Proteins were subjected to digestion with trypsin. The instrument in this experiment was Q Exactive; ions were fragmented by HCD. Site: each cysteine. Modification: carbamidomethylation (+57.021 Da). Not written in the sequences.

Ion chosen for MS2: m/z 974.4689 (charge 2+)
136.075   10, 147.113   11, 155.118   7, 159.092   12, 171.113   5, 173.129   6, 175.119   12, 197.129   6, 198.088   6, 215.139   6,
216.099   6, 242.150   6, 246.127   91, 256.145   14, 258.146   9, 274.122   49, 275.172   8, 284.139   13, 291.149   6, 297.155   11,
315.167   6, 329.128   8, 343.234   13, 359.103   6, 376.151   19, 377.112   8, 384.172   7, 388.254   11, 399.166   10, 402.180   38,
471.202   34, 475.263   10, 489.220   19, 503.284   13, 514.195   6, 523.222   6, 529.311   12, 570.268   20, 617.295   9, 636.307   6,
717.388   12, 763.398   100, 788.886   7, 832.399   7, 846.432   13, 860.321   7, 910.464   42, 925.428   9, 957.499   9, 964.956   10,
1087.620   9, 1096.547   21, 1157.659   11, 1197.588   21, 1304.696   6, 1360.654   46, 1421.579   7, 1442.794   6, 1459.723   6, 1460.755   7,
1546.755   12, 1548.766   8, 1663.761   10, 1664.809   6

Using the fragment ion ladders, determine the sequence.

The precursor is at m/z 974.4689, its charge is 2+, and its neutral mass is 1946.923 Da.

y series, C-terminal residue first, counted from water plus a proton (19.018):
y1 147.113: +128.095 = K
y2 275.172: +128.059 = Q
y3 388.254: +113.082 = L/I
y4 503.284: +115.030 = D
y6 763.398: +260.114 = a gap, perhaps L/I + M(+15.99), or P + Y
y7 910.464: +147.066 = F
y8 1096.547: +186.083 = W
y9 1197.588: +101.041 = T
y10 1360.654: +163.066 = Y
y11 1459.723: +99.069 = V
y12 1546.755: +87.032 = S
How far from the last y ion to MH+? 401.18 = a stretch that the mass alone does not identify

b series, read from the N-terminus, beginning at a proton (1.007):
b2 274.122: +273.115 = a gap, perhaps C(+57.02) + L/I, or S + W
b3 402.180: +128.058 = Q

Together the steps give [273.115]QSVYTWF[260.114]DLQK, with each open stretch written as its mass. L is written for L/I.

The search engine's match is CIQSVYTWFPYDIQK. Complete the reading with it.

273.115 = C(+57.02)I (calculated 273.115)
260.114 = PY (calculated 260.116)
Calculated mass 1946.924 Da; observed 1946.923 Da.

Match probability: 99%
Annotated peaks:
147.113 y1+
275.172 y2+
388.254 y3+
503.284 y4+
763.398 y6+
910.464 y7+
1096.547 y8+
1197.588 y9+
1360.654 y10+
1459.723 y11+
1546.755 y12+
274.122 b2+
402.180 b3+
258.146 y2-NH3+
384.172 b3-H2O+
471.202 b4-H2O+
570.268 b5-H2O+
246.127 a2+
198.088 int QS-H2O
216.099 int QS
242.150 int IQ
297.155 int QSV-H2O
315.167 int QSV
376.151 int PYD
617.295 int PYDIQ
136.075 immonium Y
159.092 immonium W